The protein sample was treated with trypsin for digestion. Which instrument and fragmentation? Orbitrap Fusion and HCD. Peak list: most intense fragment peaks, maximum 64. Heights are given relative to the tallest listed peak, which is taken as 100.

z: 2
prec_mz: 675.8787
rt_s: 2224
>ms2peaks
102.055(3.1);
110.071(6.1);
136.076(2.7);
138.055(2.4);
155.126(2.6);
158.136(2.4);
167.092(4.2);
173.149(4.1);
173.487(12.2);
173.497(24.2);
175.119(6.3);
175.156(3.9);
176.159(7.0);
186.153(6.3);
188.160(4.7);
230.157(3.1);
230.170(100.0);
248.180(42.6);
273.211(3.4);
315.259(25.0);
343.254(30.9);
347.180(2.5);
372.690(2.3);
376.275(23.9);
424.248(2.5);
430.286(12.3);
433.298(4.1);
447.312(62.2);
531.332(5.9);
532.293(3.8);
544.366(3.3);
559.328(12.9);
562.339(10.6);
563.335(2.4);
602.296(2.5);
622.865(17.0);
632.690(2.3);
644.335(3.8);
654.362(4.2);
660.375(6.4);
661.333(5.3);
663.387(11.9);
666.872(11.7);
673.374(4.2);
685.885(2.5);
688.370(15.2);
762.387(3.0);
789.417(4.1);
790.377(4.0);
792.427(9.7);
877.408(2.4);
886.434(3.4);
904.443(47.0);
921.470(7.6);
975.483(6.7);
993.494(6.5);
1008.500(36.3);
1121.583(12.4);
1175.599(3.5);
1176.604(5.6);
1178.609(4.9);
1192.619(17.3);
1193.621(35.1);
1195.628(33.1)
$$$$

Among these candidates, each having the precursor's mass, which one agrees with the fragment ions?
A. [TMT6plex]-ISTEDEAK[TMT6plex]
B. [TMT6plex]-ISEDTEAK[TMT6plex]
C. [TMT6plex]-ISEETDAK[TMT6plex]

[TMT6plex]-ISEETDAK[TMT6plex], candidate C. For the b and y ions, the match counts are 10 for A, 10 for B and 14 for C.

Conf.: 99%
Explained peaks:
102.055: E immonium
230.170: whole tag
315.259: a1
343.254: b1
376.275: y1
430.286: b2
447.312: y2
531.332: a3
559.328: b3
562.339: y3
660.375: a4
663.387: y4
666.872: prec-H2O(2+)
688.370: b4
789.417: b5
792.427: y5
886.434: b6-H2O
904.443: b6
921.470: y6
975.483: b7
1008.500: y7